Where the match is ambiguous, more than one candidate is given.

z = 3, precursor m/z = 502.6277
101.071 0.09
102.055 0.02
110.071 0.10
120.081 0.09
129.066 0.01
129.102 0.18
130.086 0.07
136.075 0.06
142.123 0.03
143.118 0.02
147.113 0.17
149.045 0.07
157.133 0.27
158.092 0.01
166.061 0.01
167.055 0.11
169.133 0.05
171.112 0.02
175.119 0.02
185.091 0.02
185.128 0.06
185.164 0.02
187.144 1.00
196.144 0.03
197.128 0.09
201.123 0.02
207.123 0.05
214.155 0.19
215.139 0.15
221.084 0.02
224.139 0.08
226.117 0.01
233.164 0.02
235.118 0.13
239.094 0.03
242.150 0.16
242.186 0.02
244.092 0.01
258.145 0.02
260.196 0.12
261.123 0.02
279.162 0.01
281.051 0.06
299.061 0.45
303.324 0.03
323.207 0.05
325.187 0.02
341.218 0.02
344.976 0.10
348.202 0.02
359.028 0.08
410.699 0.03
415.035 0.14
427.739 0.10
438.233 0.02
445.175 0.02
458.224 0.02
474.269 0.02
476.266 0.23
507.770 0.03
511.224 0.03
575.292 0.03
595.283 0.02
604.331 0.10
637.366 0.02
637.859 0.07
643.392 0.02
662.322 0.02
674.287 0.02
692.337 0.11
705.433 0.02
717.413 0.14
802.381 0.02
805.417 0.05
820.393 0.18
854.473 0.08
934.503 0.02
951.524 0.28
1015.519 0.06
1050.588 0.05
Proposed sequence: TIQIVPHITNEIK (confidence 0.99)
Modifications: none | Molecular formula: C68H116N18O20 | Calculated mass: 1504.8613 Da | Precursor error: -0.0 ppm | Intensity explained: 59% | Bond coverage: 8 of 12 | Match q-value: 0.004 | Observed mass: 1504.861 Da | Order not shown by the fragments: T1-I2, Q3-I4, T9-E11
Peak assignments: imm. Q at 101.071, imm. E at 102.055, imm. H at 110.071, y1-H2O at 129.102, y1-NH3 at 130.086, y1 at 147.113, a2 at 187.144, b2-H2O at 197.128, int(PH-CO) at 207.123, int(IQ-CO) at 214.155, b2 at 215.139, int(PH) at 235.118, int(IQ) at 242.150, y2-H2O at 242.186, int(NE) at 244.092, y2 at 260.196, b3-H2O at 325.187, int(QIV) at 341.218, int(PHI) at 348.202, y7++ at 427.739, int(ITNE) at 458.224, y8++ at 476.266, y5 at 604.331, y11-H2O++ at 637.366, y11-NH3++ at 637.859, int(PHITNE) at 692.337, y6 at 717.413, y7 at 854.473, y8-NH3 at 934.503, y8 at 951.524, y9 at 1050.588

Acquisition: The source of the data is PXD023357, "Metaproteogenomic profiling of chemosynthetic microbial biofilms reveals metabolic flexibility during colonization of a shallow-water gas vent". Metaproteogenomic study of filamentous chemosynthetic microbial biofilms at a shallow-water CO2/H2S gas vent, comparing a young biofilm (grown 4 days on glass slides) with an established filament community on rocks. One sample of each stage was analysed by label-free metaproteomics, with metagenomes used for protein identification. Sample details: organism: microbial mat metagenome (Epsilon- and Gammaproteobacteria); material: filamentous microbial biofilm; setting: shallow-water marine gas vent, about 3 m depth; extract: total protein, Laemmli buffer and urea, in-gel trypsin digest; method: label-free nanoLC-MS/MS, C18, Q Exactive HF, data-dependent acquisition. The digestion used trypsin.